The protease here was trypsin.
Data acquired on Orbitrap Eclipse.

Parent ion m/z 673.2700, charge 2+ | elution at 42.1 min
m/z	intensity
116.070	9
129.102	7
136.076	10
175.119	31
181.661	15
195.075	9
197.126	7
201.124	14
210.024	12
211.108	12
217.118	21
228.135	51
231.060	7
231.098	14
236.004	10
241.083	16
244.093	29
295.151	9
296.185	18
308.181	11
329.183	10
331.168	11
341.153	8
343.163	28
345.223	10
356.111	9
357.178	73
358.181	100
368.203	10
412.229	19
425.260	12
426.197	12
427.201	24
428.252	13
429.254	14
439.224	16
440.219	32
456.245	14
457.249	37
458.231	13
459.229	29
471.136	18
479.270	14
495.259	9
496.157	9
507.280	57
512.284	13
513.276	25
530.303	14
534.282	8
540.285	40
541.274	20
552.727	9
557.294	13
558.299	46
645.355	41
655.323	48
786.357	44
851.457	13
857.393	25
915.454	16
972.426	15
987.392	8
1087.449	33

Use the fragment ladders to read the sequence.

The precursor at m/z 673.2700 with charge 2+ has a neutral mass of 1344.525 Da.

y ions read from the C-terminal end; the starting point is water plus a proton (19.018):
y1 175.119: +156.101 = R
y3 425.260: +250.141 = possibly H + L/I
y4 540.285: +115.025 = D
y5 655.323: +115.038 = D
y6 786.357: +131.034 = M
y7 857.393: +71.036 = A
y8 972.426: +115.033 = D
y9 1087.449: +115.023 = D
How far from the last y ion to MH+? 258.08 = a gap consistent with E + E

Together the steps give (258.08 Da)DDAMDD(250.141 Da)R, with each open stretch written as its mass.

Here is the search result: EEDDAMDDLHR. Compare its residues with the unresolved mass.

258.08 = EE (calculated 258.085)
250.141 = LH (calculated 250.143)
The whole peptide comes to 1344.525 Da, against 1344.525 measured.

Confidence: 99%
Identified fragments: y1 175.119; a2 231.098; b2-H2O 241.083; y2-NH3 295.151; b3-H2O 356.111; y3 425.260; b4-H2O 471.136; y4 540.285; y5 655.323; y6 786.357; y7 857.393; y8 972.426; y9 1087.449